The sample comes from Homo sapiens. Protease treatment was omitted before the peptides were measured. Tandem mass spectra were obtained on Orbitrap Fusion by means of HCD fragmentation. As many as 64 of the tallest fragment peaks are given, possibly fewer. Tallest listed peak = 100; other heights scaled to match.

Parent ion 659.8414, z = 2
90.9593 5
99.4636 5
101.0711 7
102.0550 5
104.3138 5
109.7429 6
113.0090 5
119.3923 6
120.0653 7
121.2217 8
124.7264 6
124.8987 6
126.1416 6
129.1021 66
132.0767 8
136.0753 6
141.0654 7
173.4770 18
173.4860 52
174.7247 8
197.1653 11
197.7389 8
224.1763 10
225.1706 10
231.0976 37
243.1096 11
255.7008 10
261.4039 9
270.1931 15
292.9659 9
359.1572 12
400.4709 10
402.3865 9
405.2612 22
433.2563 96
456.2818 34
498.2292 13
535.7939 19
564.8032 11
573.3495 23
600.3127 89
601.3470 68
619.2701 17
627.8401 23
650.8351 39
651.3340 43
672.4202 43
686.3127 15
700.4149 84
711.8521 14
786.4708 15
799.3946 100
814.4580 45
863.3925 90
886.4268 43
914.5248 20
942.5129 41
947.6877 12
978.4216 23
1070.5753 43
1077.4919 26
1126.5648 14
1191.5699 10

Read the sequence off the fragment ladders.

Precursor record: m/z 659.8414 | charge 2+ | neutral mass 1317.668 Da.

y series from the C-terminal end, starting value H2O + H+ (19.018):
y1 120.0653: +101.0475 = T
y 619.2701: +499.2048 = a gap, not read here
y 886.4268: +267.1567 = a gap, not read here
Between the last y ion and the whole peptide (MH+): 432.25 = a gap, not read here

b fragments, read from the N-terminus, starting with one proton (1.007):
b2 270.1931: +269.1858 = a mass that would fit L/I + R
b3 433.2563: +163.0632 = Y
b5 601.3470: +168.0907 = a mass that would fit A + P
b6 700.4149: +99.0679 = V
b7 814.4580: +114.0431 = N
b8 942.5129: +128.0549 = Q
b9 1070.5753: +128.0624 = Q
Subtracting water and the last b ion from MH+: 230.09 = a mass that would fit E + T, or M + V

From b 1070.5753, y 120.0653 and the neutral mass: 129.04 = E

Reading, N- to C-terminus: {269.1858}Y{168.0907}VNQQET (unresolved stretches are given as masses).

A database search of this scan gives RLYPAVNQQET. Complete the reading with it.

Gap 269.1858 -> RL (269.185)
Gap 168.0907 -> PA (168.090)
Its calculated mass is 1317.668 Da, and the precursor gives 1317.668.

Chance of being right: 99%
Identified fragments: 120.0653 -> y1, 619.2701 -> y5, 886.4268 -> y8, 270.1931 -> b2, 433.2563 -> b3, 601.3470 -> b5, 700.4149 -> b6, 814.4580 -> b7, 942.5129 -> b8, 1070.5753 -> b9, 535.7939 -> b9²⁺, 600.3127 -> b10²⁺, 102.0550 -> y1-H2O, 231.0976 -> y2-H2O, 359.1572 -> y3-H2O, 405.2612 -> a3, 573.3495 -> a5, 672.4202 -> a6, 914.5248 -> a8, 650.8351 -> parent-H2O²⁺, 651.3340 -> parent-NH3²⁺, 243.1096 -> NQ internal, 101.0711 -> imm Q, 136.0753 -> imm Y